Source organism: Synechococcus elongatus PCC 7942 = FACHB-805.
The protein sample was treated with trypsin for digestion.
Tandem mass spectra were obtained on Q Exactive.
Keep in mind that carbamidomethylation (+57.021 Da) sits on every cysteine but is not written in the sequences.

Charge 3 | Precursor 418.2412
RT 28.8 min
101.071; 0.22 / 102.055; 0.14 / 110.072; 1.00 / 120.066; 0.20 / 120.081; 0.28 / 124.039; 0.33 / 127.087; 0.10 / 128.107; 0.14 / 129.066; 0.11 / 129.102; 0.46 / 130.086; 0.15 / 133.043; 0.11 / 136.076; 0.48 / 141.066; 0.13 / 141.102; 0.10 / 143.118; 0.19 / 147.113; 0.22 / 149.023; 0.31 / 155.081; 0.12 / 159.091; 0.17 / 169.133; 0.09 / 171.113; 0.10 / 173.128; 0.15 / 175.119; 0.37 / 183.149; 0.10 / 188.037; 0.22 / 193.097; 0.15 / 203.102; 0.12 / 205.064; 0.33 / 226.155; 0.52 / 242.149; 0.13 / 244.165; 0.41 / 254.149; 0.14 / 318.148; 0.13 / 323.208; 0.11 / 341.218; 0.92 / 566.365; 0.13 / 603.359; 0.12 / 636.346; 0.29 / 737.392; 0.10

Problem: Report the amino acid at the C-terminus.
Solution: Lysine (K).

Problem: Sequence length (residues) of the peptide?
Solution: 11 residues long.

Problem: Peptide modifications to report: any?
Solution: Yes. To report: oxidation on M3.

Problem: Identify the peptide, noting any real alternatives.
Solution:
1) LGM(ox)LQQPKPPK: 0.99

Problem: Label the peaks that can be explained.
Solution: y1 (147.113); y2 (244.165); y3 (341.218); y5 (566.365); b2 (171.113); b3 (318.148); y1-H2O (129.102); y1-NH3 (130.086); y2-H2O (226.155); y3-H2O (323.208); b3-CH4SO (254.149); a2 (143.118); imm(Q) (101.071)

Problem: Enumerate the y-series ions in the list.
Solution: y1, y2, y3 and y5.

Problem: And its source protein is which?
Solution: 3-octaprenyl-4hydroxybenzoate decarboxylase (Synpcc7942_2588, Q31K01), residues 88 to 98.

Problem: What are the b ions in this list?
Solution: b2 and b3.